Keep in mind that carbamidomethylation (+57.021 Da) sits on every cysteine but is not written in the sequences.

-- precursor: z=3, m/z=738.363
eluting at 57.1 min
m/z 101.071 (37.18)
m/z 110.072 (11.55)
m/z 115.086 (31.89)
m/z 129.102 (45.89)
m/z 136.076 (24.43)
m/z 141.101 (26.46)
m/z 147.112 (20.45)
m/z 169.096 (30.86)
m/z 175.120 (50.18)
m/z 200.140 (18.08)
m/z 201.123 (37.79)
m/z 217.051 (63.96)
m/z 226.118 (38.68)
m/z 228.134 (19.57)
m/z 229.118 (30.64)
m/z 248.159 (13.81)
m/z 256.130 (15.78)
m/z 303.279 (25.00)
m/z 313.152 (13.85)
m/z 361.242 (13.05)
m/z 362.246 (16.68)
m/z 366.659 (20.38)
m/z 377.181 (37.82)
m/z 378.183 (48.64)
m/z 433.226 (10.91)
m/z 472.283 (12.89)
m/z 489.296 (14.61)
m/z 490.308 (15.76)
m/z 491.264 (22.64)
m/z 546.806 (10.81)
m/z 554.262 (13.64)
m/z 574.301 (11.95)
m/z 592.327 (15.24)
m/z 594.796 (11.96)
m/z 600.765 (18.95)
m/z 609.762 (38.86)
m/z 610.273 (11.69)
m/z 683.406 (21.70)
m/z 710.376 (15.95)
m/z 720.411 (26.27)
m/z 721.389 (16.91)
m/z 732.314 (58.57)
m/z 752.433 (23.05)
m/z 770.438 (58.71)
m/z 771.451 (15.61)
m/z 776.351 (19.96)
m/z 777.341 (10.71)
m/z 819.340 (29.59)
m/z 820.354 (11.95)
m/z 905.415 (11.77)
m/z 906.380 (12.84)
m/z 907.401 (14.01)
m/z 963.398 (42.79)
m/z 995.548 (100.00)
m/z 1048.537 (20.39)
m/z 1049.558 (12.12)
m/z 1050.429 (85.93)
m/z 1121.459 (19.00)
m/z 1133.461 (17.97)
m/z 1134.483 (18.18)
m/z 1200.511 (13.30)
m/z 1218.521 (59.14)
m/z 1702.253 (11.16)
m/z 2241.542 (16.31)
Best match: KLIAGAESPQPASGSSPSEEDR
Reliability: very likely, 90%
Calculated mass: 2212.0608 Da | Bond coverage: 10 of 21 | Protein's organism: Homo sapiens
Matched peaks:
b10: 995.548
y10: 1050.429
y12: 1218.521
b8: 770.438
y6: 732.314
y1: 175.120
y9: 963.398
y12++: 609.762
imm Q: 101.071
y7: 819.340
b8-H2O: 752.433
b7: 683.406
y6++: 366.659
y11: 1121.459
y12-H2O++: 600.765
int(PAS): 256.130
int(SPQ): 313.152
y12-H2O: 1200.511
y8: 906.380
b11++: 546.806

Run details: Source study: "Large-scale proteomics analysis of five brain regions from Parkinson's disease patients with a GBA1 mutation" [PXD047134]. The sample analysed here came from Homo sapiens. Experimental condition: material: brain tissue; clinical group: control. Protease: trypsin. Fragmentation was carried out by HCD, with Q Exactive HF as the instrument.